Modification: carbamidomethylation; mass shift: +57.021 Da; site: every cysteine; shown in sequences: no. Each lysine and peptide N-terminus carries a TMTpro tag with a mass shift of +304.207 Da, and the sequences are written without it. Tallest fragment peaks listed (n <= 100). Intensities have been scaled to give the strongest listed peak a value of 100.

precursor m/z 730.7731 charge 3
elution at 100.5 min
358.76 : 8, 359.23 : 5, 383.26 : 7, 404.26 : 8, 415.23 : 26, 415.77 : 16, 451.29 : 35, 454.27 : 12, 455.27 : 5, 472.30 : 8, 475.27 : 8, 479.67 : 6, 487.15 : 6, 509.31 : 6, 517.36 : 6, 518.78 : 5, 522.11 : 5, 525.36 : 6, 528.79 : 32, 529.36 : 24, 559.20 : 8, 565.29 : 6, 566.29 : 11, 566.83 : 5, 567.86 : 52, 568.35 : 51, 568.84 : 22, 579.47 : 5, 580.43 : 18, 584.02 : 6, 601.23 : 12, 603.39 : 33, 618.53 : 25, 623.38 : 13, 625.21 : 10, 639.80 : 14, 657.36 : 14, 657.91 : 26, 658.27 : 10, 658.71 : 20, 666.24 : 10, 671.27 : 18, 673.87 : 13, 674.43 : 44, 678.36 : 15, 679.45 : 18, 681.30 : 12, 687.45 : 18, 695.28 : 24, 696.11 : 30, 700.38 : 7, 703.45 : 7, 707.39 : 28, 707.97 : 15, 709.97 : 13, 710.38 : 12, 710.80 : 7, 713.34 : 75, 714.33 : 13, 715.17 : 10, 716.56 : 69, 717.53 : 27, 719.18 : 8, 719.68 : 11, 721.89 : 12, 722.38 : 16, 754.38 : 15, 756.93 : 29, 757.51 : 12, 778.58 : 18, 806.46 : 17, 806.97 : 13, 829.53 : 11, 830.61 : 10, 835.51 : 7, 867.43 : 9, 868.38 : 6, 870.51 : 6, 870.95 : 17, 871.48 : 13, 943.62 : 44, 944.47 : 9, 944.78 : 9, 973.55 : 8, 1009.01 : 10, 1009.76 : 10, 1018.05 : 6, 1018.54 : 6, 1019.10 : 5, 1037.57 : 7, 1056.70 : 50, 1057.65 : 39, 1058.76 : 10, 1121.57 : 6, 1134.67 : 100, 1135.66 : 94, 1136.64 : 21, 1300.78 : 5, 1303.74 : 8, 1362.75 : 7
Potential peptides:
- VAQIINIPGLLQTAAHAR, probability 0.99
Modifications: only the fixed ones
Molecular formula: C92[13C]7H169N27[15N]2O26
Theoretical neutral mass: 2189.2969 Da
Mass error: +0.3 ppm
Intensity explained: 31%
Bond coverage: 13 of 17
Source protein: Putative DNA-binding protein (KY5_5009c, A0A291QET7)
Taxon: Streptomyces formicae
Precursor neutral mass: 2189.297 Da
Residues the ladder does not order: G9-L10, Q12-T13, H16-R18
Peak assignments: 1134.67 = y11, 716.56 = b4, 567.86 = y11(2+), 1056.70 = b7, 943.62 = b6, 1057.65 = b7 isotope, 603.39 = b3, 717.53 = b4 isotope, 754.38 = y7, 709.97 = b11-H2O(2+), 681.30 = y13(2+), 454.27 = y4, 829.53 = b5, 944.47 = b6 isotope, 867.43 = y8, 475.27 = b2, 404.26 = b1, 719.18 = b11(2+), 1037.57 = y10, 383.26 = y3, 525.36 = y5, 868.38 = y8 isotope

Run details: Sample source (organism): Streptomyces formicae. The sample: material: whole-cell biomass; medium: SFM agar; time: 5 days growth. The enzyme used for digestion was trypsin. Instrument: Orbitrap Eclipse (fragmentation by CID). Low-resolution MS/MS; allow 0.5 m/z on fragment masses.